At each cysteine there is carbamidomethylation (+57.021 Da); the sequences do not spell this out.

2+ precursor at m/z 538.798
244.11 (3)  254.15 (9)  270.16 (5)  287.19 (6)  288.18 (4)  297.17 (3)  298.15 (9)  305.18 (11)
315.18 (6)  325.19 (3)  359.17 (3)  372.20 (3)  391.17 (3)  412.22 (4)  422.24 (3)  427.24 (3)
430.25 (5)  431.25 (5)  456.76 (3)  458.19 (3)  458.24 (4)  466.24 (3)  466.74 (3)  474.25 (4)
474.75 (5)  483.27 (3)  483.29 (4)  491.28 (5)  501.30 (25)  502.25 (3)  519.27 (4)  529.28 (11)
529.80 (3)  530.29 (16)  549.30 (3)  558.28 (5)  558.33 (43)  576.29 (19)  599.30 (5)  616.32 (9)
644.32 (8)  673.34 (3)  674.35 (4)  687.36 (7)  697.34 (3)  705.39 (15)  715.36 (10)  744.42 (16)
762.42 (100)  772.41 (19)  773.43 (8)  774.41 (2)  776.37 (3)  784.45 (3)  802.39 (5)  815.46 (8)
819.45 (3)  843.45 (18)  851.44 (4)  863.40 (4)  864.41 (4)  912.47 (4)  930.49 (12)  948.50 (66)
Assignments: 305.18: y3 +ASK | 501.30: y5 +PV | 558.33: y6 +G | 705.39: y7 +F | 762.42: y8 +G | 948.50: y9 +W | 474.75: y9^2+ | 315.18: b2 +KW | 372.20: b3 +G | 519.27: b4 +F | 576.29: b5 +G | 673.34: b6 +P | 772.41: b7 +V | 843.45: b8 +A | 422.24: b8^2+ | 930.49: b9 +S | 483.29: y5-18 | 744.42: y8-18 | 466.24: y9-17^2+ | 297.17: b2-18 | 298.15: b2-17 | 502.25: b4-17 | 558.28: b5-18 | 912.47: b9-18 | 287.19: a2 | 491.28: a4 | 815.46: a8 | 529.80: parent-18^2+ | 530.29: parent-17^2+ | 244.11: internal WG | 254.15: internal GPV
Rank 1: KWGFGPVASK
Match probability: 99%
Modified residues: none; Molecular formula: C52H77N13O12; Calculated mass: 1075.5815 Da; Neutral mass: 1075.581 Da; Residues whose order the peaks leave open: none

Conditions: This one is from Adineta vaga. The sample: material: whole animal soluble protein extract. Proteolysis: trypsin. Mass spectrometer used: timsTOF Pro.